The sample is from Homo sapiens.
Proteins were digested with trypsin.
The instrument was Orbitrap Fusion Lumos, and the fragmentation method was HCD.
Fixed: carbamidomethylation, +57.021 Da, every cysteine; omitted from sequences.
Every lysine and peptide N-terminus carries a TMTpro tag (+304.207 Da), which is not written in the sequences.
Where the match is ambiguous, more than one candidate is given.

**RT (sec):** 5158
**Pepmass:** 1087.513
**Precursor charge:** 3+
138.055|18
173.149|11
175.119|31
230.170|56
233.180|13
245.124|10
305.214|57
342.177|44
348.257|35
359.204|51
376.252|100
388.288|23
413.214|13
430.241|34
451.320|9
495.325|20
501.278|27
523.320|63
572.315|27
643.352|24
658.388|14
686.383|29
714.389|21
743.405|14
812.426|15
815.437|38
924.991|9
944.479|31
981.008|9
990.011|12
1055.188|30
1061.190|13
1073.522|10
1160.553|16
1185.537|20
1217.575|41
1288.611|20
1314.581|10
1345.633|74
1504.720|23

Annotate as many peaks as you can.
175.119: y1 | 245.124: y2-NH3 | 305.214: cleaved tag | 342.177: y3-NH3 | 348.257: a1 | 359.204: y3 | 376.252: b1 | 413.214: y4-NH3 | 430.241: y4 | 495.325: a2 | 501.278: y5 | 523.320: b2 | 572.315: y6 | 643.352: y7 | 658.388: a3 | 686.383: b3 | 714.389: y8 | 743.405: b4 | 812.426: b5-H3PO4 | 815.437: y9 | 924.991: y17++ | 944.479: y10 | 1073.522: y11 | 1160.553: y12 | 1185.537: b8-H3PO4 | 1217.575: y13 | 1288.611: y14 | 1314.581: b9-H3PO4 | 1345.633: y15

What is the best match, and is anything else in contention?
AFYGS[+79.9663]EEDEAKGAGSEETAAAAAPSR
Posterior probability: 99%
Other contenders: none in contention